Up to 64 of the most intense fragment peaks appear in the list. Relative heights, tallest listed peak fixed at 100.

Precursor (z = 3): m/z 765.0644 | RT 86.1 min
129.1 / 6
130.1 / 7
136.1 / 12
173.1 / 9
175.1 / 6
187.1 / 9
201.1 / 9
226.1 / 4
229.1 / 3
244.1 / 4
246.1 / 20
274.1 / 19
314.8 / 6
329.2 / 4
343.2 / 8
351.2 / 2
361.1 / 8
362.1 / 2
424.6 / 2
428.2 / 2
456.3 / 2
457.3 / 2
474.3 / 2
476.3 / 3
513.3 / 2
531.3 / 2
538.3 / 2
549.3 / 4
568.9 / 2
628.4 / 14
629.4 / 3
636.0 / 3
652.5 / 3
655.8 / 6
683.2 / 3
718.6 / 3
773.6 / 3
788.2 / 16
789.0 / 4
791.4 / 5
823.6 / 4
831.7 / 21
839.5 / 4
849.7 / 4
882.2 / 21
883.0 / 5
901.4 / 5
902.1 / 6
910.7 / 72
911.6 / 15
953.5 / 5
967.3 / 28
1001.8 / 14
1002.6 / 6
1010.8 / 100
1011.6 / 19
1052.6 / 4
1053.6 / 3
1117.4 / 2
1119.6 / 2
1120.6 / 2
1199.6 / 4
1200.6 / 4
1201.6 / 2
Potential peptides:
- SWSLGTSPLEVLAERESIYR: confident, 99%
Modifications: none
Theoretical neutral mass: 2292.1750 Da
Bonds covered: 9 of 19
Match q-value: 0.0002
Protein match: [F-actin]-monooxygenase MICAL3 (Mical3, Q8CJ19)
Location: 427-446
Precursor neutral mass: 2292.171 Da
Ion assignments:
* 175.1 = y1 +R
* 538.3 = y4 +SIY
* 788.2 = y13(2+)
* 831.7 = y14(2+) +S
* 882.2 = y15(2+) +T
* 910.7 = y16(2+) +G
* 967.3 = y17(2+) +L
* 1010.8 = y18(2+) +S
* 274.1 = b2 +SW
* 361.1 = b3 +S
* 474.3 = b4 +L
* 531.3 = b5 +G
* 636.0 = b12(2+)
* 1119.6 = y9-NH3
* 1001.8 = y18-H2O(2+)
* 343.2 = b3-H2O
* 246.1 = a2
* 136.1 = Y immonium
* 362.1 = b3 M+1
* 1120.6 = y9-NH3 M+1

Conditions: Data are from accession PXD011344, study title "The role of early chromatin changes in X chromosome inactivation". Sample organism: Mus musculus. Digestion: trypsin. Instrument and fragmentation method: Orbitrap Fusion, HCD. Expect fragment mass errors of up to 0.5 m/z.